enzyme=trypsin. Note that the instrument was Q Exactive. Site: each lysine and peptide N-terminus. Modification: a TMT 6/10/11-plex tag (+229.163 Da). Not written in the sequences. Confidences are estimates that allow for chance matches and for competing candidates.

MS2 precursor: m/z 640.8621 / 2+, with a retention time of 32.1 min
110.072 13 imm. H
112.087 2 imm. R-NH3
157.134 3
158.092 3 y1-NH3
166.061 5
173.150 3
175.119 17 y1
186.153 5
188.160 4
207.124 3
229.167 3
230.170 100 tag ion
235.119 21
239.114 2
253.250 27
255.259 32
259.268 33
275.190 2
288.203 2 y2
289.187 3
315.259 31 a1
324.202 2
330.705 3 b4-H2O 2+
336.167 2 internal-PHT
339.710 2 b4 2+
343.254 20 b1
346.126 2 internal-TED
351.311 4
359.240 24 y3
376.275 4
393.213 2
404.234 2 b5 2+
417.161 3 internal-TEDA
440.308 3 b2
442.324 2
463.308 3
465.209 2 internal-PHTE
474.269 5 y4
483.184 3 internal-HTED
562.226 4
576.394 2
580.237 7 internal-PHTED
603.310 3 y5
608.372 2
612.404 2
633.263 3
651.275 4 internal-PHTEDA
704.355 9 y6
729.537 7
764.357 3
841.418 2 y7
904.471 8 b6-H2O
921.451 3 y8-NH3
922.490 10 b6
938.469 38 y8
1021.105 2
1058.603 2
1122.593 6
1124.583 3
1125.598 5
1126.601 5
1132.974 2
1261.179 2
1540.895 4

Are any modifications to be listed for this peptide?
No modifications to list.

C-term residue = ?
R, that is, arginine.

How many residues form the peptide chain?
9 amino acid residues.

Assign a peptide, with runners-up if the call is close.
IPHTEDAIR
How sure: 99%
Other candidates: none in contention